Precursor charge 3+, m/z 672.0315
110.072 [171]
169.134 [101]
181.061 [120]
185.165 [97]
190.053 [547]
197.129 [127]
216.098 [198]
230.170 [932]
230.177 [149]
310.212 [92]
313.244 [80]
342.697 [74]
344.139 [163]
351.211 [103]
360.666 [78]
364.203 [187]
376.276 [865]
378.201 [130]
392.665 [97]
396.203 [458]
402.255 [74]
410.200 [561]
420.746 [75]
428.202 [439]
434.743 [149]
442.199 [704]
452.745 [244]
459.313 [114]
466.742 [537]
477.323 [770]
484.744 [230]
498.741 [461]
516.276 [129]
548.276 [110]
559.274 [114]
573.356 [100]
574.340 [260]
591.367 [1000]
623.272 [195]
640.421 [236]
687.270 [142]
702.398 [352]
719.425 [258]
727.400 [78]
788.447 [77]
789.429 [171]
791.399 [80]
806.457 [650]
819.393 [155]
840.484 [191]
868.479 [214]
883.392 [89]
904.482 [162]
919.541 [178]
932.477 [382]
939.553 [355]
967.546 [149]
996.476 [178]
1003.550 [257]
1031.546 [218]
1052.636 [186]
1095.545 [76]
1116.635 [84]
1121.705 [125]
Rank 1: [Acetyl]-M[Oxidation]M[Oxidation]GHRPVLVLSQNTK[TMT6plex]
Confidence: 0.99
Molecular formula: C83[13C]4H149N24[15N]O25S2
Calculated monoisotopic mass: 2013.0702 Da
Precursor mass error: +1.2 ppm
Bonds covered: 11 of 14
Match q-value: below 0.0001
Protein match: T-complex protein 1 subunit gamma (CCT3, P49368)
Residues whose order the peaks leave open: M2-R5
Peak annotations:
110.07  imm H
169.13  internal PV-CO
190.05  b_1
197.13  internal PV
216.10  internal SQ
230.17  cleaved tag
310.21  internal PVL
344.14  b_5++
351.21  y_4-H2O++
376.28  y_1
392.67  b_6++
442.20  b_7++
459.31  y_2-H2O
477.32  y_2
498.74  b_8++
548.28  b_9++
573.36  y_3-H2O
574.34  y_3-NH3
591.37  y_3
623.27  b_5-CH4SO
687.27  b_5
702.40  y_4-NH3
719.43  y_4
788.45  y_5-H2O
789.43  y_5-NH3
806.46  y_5
819.39  b_7-CH4SO
883.39  b_7
919.54  y_6
932.48  b_8-CH4SO
996.48  b_8
1031.55  b_9-CH4SO
1095.55  b_9

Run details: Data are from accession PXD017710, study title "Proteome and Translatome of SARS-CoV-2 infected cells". The sample derives from Homo sapiens. Sample conditions: run type: fraction series; material: cells; fraction: 7. Protein digestion was performed with trypsin. The instrument in this experiment was Q Exactive HF; ions were fragmented by HCD.